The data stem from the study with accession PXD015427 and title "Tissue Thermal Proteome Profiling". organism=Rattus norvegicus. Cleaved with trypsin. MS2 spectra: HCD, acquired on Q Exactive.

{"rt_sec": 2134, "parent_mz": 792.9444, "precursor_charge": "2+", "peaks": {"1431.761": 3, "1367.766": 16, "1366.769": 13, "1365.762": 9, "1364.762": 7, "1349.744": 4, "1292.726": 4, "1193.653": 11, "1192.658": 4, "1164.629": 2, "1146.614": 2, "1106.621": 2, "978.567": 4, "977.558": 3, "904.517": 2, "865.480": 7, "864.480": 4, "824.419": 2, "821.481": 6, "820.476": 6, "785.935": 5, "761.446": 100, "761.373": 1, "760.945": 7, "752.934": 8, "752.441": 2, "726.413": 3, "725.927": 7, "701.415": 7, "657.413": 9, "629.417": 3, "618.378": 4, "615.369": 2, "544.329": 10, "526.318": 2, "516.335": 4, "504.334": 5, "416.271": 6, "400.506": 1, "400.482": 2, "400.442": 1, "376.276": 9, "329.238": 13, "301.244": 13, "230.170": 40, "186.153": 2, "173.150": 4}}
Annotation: 376.276 is y1, 504.334 is y2, 618.378 is y3, 329.238 is b1, 416.271 is b2, 544.329 is b3, 657.413 is b4, 820.476 is b5, 701.415 is y4-CH4SO, 864.480 is y5-CH4SO, 977.558 is y6-CH4SO, 1192.658 is y8-CH4SO, 526.318 is b3-H2O, 301.244 is a1, 516.335 is a3, 629.417 is a4, 760.945 is precursor-CH4SO^2, 230.170 is tag ion, 821.481 is b5 isotope
Best hit: [TMT6plex]-VSQLYM[Oxidation]NQK[TMT6plex], probability 99%
Molecular formula: C64[13C]8H119N15[15N]2O20S
Calculated mass: 1583.8747 Da
Matched intensity: 41%
Backbone bonds with an ion: 8 of 8
From protein: Glycogen phosphorylase, liver form (Pygl, P09811)
Position in protein: 788-796
Species: Rattus norvegicus
Neutral mass: 1583.874 Da
Order not shown by the fragments: none